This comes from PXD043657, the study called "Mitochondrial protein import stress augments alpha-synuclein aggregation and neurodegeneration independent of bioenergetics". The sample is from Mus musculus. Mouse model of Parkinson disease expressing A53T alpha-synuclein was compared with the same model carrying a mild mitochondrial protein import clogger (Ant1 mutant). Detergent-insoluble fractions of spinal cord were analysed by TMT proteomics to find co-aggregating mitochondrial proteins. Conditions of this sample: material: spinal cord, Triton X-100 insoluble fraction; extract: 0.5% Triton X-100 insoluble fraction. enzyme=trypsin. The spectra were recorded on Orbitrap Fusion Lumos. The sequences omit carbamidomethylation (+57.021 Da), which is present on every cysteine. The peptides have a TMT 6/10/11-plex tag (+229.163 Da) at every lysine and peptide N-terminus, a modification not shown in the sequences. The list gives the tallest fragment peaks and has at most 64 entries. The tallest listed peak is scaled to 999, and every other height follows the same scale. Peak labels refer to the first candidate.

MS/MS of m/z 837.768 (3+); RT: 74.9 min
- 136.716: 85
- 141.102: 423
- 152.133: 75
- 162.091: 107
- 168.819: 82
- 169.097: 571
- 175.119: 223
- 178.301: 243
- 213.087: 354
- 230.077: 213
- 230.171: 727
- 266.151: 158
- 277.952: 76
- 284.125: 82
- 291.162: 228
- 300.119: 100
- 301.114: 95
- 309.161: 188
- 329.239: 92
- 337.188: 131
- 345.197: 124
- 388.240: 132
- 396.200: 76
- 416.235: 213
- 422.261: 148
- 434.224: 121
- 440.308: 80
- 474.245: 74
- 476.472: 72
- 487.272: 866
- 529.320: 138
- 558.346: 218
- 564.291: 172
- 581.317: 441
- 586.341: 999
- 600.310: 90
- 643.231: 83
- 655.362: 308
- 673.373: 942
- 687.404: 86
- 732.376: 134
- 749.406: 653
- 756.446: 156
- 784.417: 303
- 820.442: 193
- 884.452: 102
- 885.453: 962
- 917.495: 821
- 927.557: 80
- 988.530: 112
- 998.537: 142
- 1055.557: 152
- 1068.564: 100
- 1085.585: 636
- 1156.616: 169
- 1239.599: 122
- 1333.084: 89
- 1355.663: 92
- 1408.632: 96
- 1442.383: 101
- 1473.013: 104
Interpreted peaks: 141.102 -> int. AP-CO, 169.097 -> int. AP, 175.119 -> y1+, 213.087 -> int. PD, 230.077 -> int. GGD, 230.171 -> tag ion, 266.151 -> int. PAP, 284.125 -> int. DAP, 291.162 -> y5++, 300.119 -> int. SPD, 301.114 -> int. AGGD, 337.188 -> int. APAP, 345.197 -> b1+, 388.240 -> a2+, 396.200 -> y3-NH3+, 416.235 -> b2+, 474.245 -> int. PAPAH, 487.272 -> b3+, 558.346 -> a4+, 564.291 -> y5-NH3+, 581.317 -> y5+, 586.341 -> b4+, 655.362 -> b5-H2O+, 673.373 -> b5+, 732.376 -> y7-NH3+, 749.406 -> y7+, 820.442 -> y8+, 885.453 -> b7+, 917.495 -> y9+, 988.530 -> y10+, 998.537 -> b8+, 1055.557 -> b9+, 1068.564 -> y11-NH3+, 1085.585 -> y11+, 1156.616 -> y12+, 1355.663 -> b13+
ID: DAAVSPDLGAGGDAPAPAPAPAHTR 99%
Backbone bonds with an ion: 16 of 24; Protein's organism: Mus musculus; Precursor neutral mass: 2510.282 Da; Order taken from the database: P6-D7, A10-D13, P19-A20, P21-T24